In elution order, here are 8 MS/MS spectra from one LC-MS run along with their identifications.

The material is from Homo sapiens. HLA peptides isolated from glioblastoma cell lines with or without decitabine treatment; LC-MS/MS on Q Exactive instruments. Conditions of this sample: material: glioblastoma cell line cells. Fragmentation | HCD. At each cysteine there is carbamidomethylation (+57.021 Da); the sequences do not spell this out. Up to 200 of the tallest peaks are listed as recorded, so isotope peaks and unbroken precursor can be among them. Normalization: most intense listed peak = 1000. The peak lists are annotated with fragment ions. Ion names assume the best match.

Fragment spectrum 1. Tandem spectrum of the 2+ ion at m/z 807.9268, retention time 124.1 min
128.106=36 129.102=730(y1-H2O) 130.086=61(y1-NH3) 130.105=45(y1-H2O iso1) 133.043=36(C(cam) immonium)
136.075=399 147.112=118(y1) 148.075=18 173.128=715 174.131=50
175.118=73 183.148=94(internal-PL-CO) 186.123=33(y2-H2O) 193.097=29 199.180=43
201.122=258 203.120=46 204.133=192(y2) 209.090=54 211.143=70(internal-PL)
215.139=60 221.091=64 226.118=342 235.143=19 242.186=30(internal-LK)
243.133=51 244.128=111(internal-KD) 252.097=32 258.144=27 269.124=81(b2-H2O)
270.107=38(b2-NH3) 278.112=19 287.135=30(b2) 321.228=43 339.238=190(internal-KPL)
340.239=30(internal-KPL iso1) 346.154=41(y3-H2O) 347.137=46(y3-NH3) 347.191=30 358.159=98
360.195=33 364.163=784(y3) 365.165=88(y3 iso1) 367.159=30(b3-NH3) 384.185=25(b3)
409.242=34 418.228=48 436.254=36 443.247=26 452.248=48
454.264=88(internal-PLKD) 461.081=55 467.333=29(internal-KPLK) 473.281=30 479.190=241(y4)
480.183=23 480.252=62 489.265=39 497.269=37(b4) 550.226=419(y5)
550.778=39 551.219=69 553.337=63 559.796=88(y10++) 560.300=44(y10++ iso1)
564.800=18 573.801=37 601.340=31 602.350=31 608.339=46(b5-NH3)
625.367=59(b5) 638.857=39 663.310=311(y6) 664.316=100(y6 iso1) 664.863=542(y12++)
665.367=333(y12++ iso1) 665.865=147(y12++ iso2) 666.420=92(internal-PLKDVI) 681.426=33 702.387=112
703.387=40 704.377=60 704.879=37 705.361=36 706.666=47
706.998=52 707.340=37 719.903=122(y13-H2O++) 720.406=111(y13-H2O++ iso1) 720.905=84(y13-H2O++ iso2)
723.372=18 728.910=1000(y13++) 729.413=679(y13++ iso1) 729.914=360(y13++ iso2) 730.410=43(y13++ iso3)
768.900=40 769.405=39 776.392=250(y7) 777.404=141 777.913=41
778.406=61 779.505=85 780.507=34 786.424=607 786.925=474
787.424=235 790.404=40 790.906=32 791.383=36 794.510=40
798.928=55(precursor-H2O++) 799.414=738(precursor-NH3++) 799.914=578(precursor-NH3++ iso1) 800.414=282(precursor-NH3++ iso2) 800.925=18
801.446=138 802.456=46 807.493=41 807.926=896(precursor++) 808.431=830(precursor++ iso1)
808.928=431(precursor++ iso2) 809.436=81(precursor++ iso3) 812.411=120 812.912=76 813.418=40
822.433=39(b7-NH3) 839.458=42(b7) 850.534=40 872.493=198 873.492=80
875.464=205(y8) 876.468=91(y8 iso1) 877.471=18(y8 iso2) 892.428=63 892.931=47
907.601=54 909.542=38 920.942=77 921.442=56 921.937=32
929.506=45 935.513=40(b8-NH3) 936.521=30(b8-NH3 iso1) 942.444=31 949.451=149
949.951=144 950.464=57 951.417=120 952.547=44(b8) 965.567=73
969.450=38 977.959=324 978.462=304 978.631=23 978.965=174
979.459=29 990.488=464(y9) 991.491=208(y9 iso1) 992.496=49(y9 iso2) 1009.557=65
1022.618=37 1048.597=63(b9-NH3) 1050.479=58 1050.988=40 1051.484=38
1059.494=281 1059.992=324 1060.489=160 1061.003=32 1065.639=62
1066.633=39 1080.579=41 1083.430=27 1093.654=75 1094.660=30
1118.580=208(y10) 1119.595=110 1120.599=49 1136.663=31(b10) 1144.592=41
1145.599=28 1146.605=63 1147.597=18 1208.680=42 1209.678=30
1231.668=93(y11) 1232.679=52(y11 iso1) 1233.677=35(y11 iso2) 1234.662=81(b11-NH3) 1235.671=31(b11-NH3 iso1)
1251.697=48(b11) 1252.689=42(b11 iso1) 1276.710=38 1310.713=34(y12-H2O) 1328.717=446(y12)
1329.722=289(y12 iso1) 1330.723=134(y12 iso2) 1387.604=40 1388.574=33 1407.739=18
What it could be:
- (carb)-DKPLKDVIIADCGK (99%)

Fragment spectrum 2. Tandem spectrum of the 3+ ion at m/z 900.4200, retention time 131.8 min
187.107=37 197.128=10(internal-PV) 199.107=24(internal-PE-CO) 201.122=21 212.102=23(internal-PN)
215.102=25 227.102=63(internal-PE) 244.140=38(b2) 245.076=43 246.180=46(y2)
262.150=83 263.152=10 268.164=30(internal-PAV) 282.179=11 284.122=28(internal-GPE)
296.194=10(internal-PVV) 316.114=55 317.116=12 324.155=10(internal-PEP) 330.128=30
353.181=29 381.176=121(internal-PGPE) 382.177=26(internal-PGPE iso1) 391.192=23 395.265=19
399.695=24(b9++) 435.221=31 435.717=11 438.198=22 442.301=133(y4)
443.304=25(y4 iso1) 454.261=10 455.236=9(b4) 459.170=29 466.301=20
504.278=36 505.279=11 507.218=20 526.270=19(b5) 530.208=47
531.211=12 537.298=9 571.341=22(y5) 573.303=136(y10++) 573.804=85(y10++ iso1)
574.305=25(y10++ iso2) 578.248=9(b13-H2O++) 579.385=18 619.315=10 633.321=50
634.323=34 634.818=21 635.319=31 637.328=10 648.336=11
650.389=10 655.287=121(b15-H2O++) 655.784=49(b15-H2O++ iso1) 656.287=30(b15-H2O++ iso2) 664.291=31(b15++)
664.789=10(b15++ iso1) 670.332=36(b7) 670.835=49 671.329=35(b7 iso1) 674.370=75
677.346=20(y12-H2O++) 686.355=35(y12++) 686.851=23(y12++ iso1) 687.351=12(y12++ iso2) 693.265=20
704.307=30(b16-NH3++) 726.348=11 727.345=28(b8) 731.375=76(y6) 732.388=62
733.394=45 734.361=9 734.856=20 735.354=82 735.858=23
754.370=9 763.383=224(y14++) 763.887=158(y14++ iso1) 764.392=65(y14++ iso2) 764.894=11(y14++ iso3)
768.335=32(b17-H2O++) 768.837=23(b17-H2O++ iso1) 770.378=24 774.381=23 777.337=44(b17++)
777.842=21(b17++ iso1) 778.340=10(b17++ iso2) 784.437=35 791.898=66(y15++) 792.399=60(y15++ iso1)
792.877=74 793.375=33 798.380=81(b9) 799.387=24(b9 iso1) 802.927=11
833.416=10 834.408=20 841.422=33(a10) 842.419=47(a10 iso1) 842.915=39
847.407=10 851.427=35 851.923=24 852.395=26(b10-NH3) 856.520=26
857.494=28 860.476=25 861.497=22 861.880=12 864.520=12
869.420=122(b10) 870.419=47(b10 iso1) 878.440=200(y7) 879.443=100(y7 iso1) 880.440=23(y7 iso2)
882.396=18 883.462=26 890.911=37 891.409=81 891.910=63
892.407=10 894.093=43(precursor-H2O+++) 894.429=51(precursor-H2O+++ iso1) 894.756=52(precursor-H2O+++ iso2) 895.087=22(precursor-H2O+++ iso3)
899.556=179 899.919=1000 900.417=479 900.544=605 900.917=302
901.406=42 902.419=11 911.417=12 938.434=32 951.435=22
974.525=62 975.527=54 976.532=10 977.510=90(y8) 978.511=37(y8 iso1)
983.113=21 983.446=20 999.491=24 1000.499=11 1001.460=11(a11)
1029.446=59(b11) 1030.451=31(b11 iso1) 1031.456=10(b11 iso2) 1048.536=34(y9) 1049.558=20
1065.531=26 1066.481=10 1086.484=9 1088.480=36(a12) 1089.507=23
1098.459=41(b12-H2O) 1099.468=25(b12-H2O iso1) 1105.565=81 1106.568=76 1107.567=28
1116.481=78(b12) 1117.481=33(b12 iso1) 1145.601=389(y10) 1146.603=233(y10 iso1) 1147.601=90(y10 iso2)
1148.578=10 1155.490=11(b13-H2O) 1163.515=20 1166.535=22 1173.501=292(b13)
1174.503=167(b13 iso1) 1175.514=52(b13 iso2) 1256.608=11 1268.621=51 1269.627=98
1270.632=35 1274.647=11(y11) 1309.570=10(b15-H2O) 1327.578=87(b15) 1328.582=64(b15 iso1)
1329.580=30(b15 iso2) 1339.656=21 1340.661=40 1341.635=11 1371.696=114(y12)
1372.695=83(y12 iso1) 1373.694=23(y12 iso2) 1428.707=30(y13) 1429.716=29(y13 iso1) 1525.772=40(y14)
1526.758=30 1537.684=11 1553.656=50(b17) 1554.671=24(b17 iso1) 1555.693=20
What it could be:
- SRPNASGGAACSGPGPEPAVFCEPVVK with an M+1 precursor (90%)

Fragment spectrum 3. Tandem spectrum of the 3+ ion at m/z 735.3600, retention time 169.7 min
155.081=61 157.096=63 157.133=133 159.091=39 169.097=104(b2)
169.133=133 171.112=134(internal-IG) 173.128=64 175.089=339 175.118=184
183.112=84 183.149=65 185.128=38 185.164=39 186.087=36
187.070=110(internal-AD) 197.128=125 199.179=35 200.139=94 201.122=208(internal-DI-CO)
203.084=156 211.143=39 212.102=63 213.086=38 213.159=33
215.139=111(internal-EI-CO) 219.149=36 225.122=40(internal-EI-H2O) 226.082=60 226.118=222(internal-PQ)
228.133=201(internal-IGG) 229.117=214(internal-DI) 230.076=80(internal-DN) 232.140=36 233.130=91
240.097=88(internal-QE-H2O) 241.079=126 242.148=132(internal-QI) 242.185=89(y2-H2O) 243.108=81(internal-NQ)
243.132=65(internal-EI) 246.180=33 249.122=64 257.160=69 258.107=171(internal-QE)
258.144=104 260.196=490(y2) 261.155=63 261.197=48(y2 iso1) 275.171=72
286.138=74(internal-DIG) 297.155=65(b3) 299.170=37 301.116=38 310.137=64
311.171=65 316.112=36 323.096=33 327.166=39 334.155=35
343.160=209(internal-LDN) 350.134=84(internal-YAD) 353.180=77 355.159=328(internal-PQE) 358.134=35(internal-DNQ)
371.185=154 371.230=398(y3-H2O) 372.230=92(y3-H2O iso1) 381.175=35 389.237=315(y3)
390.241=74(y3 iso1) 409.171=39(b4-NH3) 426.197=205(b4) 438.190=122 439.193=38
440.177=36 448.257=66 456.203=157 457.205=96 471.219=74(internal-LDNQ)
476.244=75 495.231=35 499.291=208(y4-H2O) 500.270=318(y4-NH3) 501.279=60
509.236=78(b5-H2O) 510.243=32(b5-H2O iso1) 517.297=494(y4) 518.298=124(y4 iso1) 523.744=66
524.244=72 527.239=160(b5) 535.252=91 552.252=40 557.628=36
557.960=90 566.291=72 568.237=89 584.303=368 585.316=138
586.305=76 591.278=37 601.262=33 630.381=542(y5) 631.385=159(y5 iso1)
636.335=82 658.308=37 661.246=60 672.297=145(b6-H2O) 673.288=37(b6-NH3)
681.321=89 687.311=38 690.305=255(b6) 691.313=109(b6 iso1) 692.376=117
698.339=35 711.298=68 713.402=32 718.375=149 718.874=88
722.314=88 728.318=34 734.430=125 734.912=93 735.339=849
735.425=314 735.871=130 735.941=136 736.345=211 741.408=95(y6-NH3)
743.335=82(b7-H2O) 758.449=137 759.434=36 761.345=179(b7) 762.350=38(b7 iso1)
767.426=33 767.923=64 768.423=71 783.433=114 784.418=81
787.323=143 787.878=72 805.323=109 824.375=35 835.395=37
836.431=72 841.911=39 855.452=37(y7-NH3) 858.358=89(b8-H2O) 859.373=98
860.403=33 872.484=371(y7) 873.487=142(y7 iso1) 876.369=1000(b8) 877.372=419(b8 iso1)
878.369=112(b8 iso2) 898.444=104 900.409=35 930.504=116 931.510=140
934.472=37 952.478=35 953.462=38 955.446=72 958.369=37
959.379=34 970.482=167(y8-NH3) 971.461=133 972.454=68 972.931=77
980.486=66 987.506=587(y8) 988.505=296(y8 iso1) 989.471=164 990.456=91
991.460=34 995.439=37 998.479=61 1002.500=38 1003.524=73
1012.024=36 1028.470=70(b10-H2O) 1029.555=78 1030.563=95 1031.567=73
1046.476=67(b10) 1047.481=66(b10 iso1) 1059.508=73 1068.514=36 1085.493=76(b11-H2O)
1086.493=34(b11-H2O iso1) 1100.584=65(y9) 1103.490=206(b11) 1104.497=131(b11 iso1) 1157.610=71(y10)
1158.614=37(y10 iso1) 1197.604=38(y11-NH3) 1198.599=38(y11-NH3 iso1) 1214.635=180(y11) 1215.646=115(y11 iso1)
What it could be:
- APQETYADIGGLDNQIQEIK with an M+1 precursor (90%)

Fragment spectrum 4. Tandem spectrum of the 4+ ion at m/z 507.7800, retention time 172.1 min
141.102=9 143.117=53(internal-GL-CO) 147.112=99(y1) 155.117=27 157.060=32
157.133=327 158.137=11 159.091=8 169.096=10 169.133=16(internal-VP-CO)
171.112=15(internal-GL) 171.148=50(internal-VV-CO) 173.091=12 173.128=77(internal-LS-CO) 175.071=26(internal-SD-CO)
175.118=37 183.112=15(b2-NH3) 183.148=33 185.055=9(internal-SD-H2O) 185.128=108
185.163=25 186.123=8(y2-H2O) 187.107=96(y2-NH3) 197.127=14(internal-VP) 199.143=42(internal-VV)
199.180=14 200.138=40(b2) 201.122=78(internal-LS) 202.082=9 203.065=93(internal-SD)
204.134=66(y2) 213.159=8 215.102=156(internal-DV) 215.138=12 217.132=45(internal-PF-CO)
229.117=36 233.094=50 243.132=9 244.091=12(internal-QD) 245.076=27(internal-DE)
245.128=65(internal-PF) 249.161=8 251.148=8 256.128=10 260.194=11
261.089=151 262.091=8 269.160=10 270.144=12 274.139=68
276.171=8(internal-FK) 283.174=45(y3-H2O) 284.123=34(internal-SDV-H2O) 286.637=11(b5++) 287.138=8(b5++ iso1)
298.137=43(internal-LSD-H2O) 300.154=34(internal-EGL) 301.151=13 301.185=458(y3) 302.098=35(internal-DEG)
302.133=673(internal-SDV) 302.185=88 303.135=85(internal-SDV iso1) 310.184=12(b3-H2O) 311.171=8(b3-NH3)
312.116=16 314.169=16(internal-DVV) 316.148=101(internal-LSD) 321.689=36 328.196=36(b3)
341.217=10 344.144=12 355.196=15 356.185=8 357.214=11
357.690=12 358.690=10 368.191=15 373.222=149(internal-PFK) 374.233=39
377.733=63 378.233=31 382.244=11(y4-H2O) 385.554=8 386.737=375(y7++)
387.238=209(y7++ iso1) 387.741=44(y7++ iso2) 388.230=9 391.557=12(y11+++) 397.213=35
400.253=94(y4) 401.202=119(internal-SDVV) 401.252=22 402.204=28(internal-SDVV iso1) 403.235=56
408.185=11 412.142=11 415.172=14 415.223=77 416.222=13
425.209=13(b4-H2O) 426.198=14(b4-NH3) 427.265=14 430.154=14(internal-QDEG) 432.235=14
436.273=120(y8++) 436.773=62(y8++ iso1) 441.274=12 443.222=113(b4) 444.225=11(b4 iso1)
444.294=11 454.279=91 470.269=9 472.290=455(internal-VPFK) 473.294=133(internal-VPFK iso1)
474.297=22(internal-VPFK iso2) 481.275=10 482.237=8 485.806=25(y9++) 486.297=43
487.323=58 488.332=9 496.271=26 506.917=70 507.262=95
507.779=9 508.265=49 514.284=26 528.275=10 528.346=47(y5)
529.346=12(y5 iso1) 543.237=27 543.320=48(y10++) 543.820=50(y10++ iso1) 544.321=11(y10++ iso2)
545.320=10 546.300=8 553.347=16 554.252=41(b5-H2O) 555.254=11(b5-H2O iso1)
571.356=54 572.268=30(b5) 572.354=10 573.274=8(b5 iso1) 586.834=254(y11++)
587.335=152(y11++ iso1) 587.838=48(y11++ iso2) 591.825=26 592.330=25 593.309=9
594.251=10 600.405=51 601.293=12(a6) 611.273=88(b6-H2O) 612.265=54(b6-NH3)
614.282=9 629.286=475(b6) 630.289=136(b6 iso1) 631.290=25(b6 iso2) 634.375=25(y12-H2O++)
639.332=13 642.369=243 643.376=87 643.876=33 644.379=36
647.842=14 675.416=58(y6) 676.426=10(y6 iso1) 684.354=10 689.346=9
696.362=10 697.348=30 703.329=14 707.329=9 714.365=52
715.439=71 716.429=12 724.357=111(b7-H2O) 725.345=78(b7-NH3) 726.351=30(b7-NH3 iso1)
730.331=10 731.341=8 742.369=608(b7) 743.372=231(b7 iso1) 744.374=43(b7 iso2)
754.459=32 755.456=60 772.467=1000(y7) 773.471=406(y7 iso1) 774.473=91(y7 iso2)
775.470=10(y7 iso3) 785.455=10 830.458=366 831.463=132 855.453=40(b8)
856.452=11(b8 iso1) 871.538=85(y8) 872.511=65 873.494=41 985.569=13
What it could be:
- KAQDEGLLSDVVPFKVPGK with an M+1 precursor (90%)

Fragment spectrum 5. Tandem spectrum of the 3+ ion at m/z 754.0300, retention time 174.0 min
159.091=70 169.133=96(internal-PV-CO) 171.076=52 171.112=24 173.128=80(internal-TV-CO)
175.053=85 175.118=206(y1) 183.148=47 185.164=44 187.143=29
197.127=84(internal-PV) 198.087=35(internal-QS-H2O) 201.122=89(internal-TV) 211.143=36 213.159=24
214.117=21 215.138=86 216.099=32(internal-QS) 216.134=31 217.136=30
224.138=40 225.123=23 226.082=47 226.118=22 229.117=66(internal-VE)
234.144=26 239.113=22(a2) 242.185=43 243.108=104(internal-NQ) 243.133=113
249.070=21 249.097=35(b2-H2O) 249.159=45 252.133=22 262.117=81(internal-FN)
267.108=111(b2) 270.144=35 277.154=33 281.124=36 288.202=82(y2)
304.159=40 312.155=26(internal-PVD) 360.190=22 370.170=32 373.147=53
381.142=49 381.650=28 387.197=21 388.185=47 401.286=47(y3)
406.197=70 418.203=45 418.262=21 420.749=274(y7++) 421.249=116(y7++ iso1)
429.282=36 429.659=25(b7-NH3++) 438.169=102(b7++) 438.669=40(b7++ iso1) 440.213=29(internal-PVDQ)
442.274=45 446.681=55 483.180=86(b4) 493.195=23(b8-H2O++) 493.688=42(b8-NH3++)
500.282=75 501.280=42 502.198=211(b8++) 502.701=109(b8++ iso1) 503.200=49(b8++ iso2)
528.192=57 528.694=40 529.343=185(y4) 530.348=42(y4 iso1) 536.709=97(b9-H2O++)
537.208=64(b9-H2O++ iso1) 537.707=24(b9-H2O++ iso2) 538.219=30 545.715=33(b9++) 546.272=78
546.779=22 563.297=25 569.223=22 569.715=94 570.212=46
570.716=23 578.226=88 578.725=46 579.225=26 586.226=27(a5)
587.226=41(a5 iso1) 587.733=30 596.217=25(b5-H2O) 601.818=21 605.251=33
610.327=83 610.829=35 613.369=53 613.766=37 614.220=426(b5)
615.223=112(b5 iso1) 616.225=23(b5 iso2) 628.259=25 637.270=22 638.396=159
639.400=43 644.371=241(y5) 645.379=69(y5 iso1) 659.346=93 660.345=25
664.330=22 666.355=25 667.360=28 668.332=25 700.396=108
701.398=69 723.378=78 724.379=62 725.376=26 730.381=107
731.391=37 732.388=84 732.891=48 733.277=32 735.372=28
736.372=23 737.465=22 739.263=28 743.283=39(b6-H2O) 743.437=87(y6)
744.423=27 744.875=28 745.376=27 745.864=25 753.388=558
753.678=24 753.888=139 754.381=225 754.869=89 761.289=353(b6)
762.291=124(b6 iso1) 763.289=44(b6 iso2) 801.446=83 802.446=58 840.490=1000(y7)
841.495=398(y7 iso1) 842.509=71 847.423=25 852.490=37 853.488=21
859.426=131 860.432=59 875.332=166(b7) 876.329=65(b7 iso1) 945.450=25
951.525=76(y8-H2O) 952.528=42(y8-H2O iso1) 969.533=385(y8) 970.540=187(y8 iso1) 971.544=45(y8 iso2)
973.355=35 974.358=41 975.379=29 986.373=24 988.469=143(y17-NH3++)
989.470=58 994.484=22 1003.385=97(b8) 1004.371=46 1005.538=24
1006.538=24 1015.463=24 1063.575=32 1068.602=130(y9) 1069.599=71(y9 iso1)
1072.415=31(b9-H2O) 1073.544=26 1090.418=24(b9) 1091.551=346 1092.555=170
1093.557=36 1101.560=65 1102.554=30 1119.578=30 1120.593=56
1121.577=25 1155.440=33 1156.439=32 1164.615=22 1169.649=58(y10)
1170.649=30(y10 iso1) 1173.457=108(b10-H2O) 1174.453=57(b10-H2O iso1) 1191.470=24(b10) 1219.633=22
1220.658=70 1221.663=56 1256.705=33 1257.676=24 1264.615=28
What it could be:
- HETDMFNQSTVEPVDQLLR with an M+1 precursor (90%)

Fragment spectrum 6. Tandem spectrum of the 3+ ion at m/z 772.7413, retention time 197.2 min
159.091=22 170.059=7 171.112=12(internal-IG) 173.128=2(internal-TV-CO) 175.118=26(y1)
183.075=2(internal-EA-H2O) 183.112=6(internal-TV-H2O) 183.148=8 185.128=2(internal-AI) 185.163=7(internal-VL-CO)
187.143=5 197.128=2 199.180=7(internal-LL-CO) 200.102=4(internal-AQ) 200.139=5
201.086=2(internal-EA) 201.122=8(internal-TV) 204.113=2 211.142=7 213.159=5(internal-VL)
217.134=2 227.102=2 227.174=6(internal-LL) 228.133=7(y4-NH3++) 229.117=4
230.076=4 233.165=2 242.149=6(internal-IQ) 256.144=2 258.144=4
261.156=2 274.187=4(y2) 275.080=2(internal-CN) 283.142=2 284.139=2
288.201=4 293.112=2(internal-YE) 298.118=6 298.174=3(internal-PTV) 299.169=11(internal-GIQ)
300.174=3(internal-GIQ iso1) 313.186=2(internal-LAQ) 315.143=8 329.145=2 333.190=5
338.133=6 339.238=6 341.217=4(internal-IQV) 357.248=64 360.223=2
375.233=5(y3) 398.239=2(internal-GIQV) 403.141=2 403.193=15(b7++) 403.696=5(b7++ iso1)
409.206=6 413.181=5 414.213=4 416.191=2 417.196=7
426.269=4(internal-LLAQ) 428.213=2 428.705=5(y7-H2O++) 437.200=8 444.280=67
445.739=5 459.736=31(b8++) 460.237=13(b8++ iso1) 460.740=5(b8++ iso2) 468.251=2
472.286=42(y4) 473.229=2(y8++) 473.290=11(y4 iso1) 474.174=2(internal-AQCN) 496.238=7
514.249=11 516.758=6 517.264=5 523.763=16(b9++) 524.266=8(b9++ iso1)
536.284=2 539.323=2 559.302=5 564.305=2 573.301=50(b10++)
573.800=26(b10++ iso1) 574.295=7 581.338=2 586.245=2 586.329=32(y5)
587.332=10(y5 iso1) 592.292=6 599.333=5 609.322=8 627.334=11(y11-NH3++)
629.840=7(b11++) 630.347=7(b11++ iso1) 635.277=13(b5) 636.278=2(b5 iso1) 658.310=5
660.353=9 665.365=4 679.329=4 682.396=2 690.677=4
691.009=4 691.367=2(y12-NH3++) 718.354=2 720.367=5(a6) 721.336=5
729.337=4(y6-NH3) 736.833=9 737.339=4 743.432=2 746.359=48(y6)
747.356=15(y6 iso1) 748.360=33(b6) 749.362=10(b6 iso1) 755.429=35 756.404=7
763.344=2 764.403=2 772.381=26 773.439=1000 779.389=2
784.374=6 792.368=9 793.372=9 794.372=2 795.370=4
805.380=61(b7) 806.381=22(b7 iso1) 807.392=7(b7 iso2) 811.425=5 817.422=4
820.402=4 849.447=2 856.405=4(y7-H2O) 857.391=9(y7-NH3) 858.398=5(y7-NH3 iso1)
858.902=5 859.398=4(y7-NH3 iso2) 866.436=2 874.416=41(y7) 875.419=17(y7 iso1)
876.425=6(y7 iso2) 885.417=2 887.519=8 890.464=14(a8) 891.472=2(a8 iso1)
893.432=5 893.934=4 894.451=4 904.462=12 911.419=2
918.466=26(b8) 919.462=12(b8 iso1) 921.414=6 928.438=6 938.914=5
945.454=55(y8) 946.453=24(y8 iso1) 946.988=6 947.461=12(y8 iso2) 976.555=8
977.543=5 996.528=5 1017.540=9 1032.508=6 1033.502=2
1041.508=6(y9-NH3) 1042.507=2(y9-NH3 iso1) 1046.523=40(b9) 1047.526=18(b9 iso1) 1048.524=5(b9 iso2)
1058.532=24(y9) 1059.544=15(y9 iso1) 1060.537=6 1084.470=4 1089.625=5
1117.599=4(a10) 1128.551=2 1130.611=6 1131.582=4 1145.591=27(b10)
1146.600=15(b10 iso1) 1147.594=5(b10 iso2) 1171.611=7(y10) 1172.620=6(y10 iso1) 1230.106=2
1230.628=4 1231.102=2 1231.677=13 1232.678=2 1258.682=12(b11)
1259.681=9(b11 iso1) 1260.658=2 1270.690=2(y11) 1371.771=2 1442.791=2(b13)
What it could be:
- RDYEAIGIQVLLAQCNPTVR (99%)

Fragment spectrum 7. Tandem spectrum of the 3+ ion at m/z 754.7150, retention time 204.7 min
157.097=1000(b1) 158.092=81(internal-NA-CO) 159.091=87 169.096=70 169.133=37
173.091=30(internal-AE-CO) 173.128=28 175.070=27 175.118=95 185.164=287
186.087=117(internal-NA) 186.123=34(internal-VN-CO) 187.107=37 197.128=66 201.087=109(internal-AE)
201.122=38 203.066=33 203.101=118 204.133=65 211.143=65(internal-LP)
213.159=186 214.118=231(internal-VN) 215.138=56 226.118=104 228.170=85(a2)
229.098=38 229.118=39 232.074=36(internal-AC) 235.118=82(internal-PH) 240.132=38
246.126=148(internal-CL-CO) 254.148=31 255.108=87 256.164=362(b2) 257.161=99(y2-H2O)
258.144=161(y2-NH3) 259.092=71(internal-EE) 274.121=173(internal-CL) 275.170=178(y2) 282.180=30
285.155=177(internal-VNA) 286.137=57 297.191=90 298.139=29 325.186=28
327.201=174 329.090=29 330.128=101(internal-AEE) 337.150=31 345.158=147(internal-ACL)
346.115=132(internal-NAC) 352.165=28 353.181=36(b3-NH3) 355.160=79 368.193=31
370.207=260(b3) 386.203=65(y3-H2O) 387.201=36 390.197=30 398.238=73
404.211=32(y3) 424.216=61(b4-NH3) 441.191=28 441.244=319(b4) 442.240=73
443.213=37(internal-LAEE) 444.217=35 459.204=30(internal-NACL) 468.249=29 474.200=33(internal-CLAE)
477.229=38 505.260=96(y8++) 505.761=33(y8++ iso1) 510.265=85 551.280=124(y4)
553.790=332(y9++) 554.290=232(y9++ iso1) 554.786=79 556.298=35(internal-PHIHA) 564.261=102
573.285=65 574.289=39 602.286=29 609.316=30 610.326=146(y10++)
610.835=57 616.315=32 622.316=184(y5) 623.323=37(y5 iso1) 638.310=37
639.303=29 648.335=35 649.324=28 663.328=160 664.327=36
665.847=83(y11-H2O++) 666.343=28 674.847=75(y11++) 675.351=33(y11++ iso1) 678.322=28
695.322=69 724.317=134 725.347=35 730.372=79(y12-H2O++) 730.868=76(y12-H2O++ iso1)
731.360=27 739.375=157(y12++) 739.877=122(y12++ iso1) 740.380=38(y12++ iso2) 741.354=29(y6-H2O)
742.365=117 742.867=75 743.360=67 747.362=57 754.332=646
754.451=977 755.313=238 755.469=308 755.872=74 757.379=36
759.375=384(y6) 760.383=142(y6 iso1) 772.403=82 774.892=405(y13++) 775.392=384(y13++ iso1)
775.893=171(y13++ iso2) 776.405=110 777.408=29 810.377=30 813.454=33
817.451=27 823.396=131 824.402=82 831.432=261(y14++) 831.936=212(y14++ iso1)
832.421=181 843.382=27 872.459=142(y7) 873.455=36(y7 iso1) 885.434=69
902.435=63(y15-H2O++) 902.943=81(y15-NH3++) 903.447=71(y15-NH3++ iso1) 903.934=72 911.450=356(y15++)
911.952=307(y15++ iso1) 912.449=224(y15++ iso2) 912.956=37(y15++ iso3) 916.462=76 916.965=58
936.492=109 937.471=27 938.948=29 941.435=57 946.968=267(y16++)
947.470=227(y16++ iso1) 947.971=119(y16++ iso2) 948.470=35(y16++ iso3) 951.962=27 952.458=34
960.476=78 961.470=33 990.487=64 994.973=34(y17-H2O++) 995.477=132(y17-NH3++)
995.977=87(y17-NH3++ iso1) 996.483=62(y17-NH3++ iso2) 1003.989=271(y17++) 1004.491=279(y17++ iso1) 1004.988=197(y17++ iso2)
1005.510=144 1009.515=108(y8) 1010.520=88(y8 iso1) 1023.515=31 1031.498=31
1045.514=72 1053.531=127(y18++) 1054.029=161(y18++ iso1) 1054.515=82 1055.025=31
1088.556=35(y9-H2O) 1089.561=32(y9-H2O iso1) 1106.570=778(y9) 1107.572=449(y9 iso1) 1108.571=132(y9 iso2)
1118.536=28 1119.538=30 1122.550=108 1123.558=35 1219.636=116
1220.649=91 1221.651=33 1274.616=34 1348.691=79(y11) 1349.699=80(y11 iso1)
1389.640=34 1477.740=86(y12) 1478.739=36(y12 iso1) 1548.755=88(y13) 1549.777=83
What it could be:
- (carb)-LVNACLAEELPHIHAFEQK (99%)

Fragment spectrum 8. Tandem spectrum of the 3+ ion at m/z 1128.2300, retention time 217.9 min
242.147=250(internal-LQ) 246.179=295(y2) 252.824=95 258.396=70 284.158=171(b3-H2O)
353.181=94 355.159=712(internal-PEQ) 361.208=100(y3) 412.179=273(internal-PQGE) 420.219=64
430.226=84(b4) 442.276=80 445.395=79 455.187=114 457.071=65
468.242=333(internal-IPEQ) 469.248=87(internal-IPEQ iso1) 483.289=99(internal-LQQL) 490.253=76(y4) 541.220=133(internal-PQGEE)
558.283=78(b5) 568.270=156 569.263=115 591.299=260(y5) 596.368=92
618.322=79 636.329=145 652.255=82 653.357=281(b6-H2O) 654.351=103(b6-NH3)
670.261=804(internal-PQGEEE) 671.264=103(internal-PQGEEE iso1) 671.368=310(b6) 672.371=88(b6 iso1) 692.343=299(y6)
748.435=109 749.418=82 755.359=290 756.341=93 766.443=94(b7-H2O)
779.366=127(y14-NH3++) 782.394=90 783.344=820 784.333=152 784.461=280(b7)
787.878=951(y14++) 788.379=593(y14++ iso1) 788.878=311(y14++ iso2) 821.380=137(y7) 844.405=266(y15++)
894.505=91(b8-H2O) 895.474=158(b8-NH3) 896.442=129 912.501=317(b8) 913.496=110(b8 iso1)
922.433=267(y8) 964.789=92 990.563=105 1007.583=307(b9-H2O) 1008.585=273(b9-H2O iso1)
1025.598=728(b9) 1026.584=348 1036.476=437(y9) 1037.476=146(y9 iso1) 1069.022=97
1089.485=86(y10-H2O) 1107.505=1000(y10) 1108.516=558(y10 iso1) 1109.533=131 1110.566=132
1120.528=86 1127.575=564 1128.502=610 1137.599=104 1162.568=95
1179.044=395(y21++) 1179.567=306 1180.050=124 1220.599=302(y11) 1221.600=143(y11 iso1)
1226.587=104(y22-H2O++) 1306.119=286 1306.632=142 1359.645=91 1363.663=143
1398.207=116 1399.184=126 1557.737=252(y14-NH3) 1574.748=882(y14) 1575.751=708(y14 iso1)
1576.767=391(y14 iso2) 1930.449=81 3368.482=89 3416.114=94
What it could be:
- STLQQLLQLPQGEEEIPEQIANTETTEDVK with an M+1 precursor (90%)